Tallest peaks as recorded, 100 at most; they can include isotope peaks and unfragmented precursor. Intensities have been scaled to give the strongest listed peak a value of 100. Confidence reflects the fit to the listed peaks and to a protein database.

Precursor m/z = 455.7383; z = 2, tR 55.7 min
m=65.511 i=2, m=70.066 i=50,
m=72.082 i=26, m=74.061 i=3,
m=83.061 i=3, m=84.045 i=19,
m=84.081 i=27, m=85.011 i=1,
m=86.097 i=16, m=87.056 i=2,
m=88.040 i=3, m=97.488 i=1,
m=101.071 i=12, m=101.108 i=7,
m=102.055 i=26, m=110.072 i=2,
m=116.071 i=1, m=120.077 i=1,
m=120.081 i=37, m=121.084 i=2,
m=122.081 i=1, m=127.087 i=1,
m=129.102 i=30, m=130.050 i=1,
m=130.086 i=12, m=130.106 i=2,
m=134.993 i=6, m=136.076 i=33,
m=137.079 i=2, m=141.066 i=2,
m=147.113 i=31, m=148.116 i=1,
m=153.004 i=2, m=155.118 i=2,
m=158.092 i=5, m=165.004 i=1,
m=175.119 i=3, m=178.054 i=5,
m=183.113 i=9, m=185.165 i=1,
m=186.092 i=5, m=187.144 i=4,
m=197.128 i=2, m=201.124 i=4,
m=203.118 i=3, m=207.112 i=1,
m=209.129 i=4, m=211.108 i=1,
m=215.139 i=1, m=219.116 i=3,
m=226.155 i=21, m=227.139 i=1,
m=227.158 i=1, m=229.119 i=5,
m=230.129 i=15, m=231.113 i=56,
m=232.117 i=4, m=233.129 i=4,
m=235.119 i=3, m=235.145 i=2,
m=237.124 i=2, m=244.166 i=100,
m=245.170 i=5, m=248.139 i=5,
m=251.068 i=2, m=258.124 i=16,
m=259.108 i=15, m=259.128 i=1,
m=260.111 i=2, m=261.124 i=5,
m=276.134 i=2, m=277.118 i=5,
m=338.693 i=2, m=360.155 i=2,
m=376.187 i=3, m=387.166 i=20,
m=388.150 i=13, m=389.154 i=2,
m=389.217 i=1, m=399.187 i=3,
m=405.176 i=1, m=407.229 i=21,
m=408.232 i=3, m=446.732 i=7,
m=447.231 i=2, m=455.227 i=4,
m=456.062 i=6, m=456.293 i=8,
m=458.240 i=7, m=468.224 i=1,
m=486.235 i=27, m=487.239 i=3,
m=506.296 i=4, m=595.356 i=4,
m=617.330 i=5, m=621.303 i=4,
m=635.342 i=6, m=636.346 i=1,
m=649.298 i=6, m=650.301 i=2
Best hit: QFEVYPK
Match confidence: 0.98
Elemental formula: C44H63N9O12; Monoisotopic mass: 909.4596 Da; Explained intensity: 74%; Bond coverage: 5 of 6; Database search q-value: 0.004; Measured neutral mass: 909.462 Da; Stretches of unproven order: Q1-F2
Peak annotations: imm. P 70.066, imm. V 72.082, imm. E-H2O 84.045, imm. K-NH3 84.081, a1 101.071, imm. K 101.108, imm. E 102.055, imm. F 120.081, imm. F M+1 121.084, y1-H2O 129.102, y1-NH3 130.086, y1-H2O M+1 130.106, imm. Y 136.076, imm. Y M+1 137.079, y1 147.113, y1 M+1 148.116, EV-CO internal 201.124, EV-H2O internal 211.108, y2-H2O 226.155, y2-NH3 227.139, y2-H2O M+1 227.158, EV internal 229.119, YP-CO internal 233.129, y2 244.166, y2 M+1 245.170, a2 248.139, b2-H2O 258.124, b2-NH3 259.108, b2-H2O M+1 259.128, b2-NH3 M+1 260.111, YP internal 261.124, b2 276.134, FE internal 277.118, FEV internal 376.187, b3-H2O 387.166, b3-NH3 388.150, b3-NH3 M+1 389.154, y3-H2O 389.217, b3 405.176, y3 407.229, y3 M+1 408.232, prec-H2O++ 446.732, prec-H2O++ M+1 447.231, b4-H2O 486.235, b4-H2O M+1 487.239, y4 506.296, y5-H2O 617.330, y5 635.342, y5 M+1 636.346, b5-H2O 649.298, b5-H2O M+1 650.301

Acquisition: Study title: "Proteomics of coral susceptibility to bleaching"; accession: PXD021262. Sample conditions: organism: Montipora capitata; material: coral tissue and skeletal matrix. Proteins were subjected to digestion with trypsin. Acquired on Q Exactive with HCD.